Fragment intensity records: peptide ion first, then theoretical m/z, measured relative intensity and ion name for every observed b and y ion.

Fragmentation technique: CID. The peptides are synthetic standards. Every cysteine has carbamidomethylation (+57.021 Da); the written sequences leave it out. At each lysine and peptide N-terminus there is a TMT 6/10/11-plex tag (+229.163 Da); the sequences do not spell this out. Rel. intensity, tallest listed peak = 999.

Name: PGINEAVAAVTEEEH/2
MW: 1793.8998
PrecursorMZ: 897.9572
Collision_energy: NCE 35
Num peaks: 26
285.12 50 y2
414.16 100 y3
492.74 20 y9++
497.33 40 b3
528.25 10 y10++
543.20 150 y4
592.78 10 y11++
611.37 110 b4
644.25 559 y5
740.41 250 b5
743.32 240 y6
811.45 599 b6
814.36 290 y7
885.39 190 y8
910.52 519 b7
981.56 569 b8
984.46 140 y9
1052.59 689 b9
1055.50 140 y10
1151.66 999 b10
1184.54 30 y11
1252.71 210 b11
1298.59 80 y12
1381.75 210 b12
1510.80 350 b13
1639.84 739 b14

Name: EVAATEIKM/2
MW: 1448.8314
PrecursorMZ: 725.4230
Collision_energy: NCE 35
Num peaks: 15
359.21 569 b1
458.28 509 b2
507.32 370 y2
529.32 509 b3
600.36 390 b4
620.40 460 y3
650.90 999 b8++
701.40 220 b5
749.44 200 y4
830.45 500 b6
850.49 480 y5
921.53 519 y6
943.53 300 b7
992.56 709 y7
1091.63 509 y8

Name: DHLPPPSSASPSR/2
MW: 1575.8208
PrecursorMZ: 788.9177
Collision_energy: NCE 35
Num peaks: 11
345.20 140 b1
359.20 20 y3
482.26 280 b2
491.75 20 y10++
595.34 619 b3
692.39 40 b4
885.44 60 y9
886.50 20 b6
982.50 999 y10
1095.58 60 y11
1232.64 120 y12

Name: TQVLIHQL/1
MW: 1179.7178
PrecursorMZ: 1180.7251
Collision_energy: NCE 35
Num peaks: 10
397.22 10 y3
459.28 100 b2
558.34 250 b3
623.39 10 y5
671.43 659 b4
722.46 20 y6
784.51 999 b5
850.51 10 y7
921.57 519 b6
1049.63 599 b7

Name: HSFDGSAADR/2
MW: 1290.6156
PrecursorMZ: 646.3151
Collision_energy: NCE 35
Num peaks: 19
367.23 120 b1
387.19 10 b5++
430.71 20 b6++
432.22 10 y4
454.26 60 b2
466.23 20 b7++
501.75 20 b8++
559.26 80 b9++
576.27 999 y6
601.33 50 b3
691.30 50 y7
716.36 889 b4
773.38 20 b5
838.37 80 y8
860.41 30 b6
925.40 280 y9
931.45 50 b7
1002.48 50 b8
1117.51 370 b9

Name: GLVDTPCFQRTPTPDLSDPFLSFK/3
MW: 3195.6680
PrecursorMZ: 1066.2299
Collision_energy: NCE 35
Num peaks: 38
376.28 30 y1
400.28 40 b2
499.34 40 b3
523.34 20 y2
610.38 60 y3
614.37 330 b4
702.37 20 b10++
715.42 60 b5
723.46 20 y4
747.91 10 y11++
752.89 10 b11++
812.47 20 b6
851.94 40 b13++
870.53 20 y5
957.98 430 b15++
967.58 759 y6
975.53 20 y15++
1014.52 40 b16++
1039.56 60 y16++
1082.61 20 y7
1113.09 20 y17++
1115.55 999 b18++
1164.08 10 b19++
1169.64 20 y8
1193.11 10 y18++
1237.61 20 b20++
1241.64 80 y19++
1247.63 10 b9
1282.72 160 y9
1292.16 360 y20++
1294.16 50 b21++
1349.67 50 y21++
1399.21 20 y22++
1403.73 20 b10
1411.21 20 b23++
1494.80 50 y11
1692.90 30 y13
1702.88 10 b13

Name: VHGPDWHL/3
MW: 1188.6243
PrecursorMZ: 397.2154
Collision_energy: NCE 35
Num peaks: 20
132.10 60 y1
233.65 477 b2++
262.16 224 b3++
269.16 75 y2
310.69 15 b4++
329.24 253 b1
334.16 328 y5++
362.67 641 y6++
368.20 999 b5++
431.20 15 y7++
455.24 328 y3
461.24 60 b6++
466.30 745 b2
523.32 194 b3
529.77 477 b7++
570.27 224 y4
667.32 149 y5
724.34 149 y6
735.40 45 b5
921.48 45 b6

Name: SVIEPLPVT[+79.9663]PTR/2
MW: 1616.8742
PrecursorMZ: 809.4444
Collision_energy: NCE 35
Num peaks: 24
317.20 110 b1
373.22 779 y3
375.68 20 y6++
416.27 230 b2
432.22 10 y7++
529.35 320 b3
545.27 20 y9++
554.23 30 y4
601.81 20 y10++
651.35 30 y11++
653.30 70 y5
658.40 999 b4
750.35 210 y6
755.45 70 b5
863.44 200 y7
868.53 619 b6
960.49 440 y8
965.59 20 b7
1064.66 170 b8
1089.53 20 y9
1202.62 100 y10
1245.67 20 b9
1301.69 50 y11
1443.77 50 b11